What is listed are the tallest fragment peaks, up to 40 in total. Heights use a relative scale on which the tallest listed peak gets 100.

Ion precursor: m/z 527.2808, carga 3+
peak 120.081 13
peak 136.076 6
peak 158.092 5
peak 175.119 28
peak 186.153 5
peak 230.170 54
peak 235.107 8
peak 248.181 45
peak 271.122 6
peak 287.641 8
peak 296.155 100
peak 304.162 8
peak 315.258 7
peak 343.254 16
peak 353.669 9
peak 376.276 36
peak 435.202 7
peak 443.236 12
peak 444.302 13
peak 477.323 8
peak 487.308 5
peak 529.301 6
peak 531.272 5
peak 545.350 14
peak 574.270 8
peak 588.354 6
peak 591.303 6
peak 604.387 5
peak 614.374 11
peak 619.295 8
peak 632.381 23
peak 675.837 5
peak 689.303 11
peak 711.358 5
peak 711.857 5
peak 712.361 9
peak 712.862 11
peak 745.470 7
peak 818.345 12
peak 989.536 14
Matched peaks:
  175.119 y1
  304.162 y2
  591.303 y4
  296.155 y4++
  353.669 y5++
  619.295 y10++
  343.254 b1
  444.302 b2
  545.350 b3
  632.381 b4
  745.470 b5
  989.536 b7
  158.092 y1-NH3
  443.236 y3-NH3
  287.641 y4-NH3++
  689.303 y5-NH3
  818.345 y6-NH3
  614.374 b4-H2O
  315.258 a1
  604.387 a4
  230.170 whole tag
Candidate: (+229.16)-LTTSLEDMRER, confident, 99%
PTMs: a TMT 6/10/11-plex tag on the N-terminus
Elemental formula: C62[13C]4H115N18[15N]O23S
Calculated monoisotopic mass: 1578.8238 Da
Precursor error: -2.1 ppm
Bond coverage: 9 of 10
Observed mass: 1578.821 Da
Cleavage: one end was not made by the enzyme
Residues the ladder does not order: M8-R9

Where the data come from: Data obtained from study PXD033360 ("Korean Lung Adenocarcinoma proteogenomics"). organism=Homo sapiens. Peptides were generated by digestion with trypsin. Instrument used: Q Exactive. Fragmentation used: HCD.